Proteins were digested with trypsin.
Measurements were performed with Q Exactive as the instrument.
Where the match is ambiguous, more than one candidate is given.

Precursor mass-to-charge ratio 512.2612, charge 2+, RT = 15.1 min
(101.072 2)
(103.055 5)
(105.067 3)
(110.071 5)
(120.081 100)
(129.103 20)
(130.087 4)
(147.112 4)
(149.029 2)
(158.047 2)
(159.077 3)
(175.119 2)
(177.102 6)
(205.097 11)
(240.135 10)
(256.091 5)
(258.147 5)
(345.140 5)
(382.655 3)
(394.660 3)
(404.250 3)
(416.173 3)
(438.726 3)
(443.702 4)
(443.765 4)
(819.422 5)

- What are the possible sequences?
  FGTDAQKEK - confident

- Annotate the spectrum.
  immonium F: 120.081
y1-H2O: 129.103
b2: 205.097
a2: 177.102
y7: 819.422
int GTDA: 345.140
y2-H2O: 258.147
y1: 147.112
y1-NH3: 130.087
y3: 404.250
y8^2: 438.726
int GT: 159.077
immonium Q: 101.072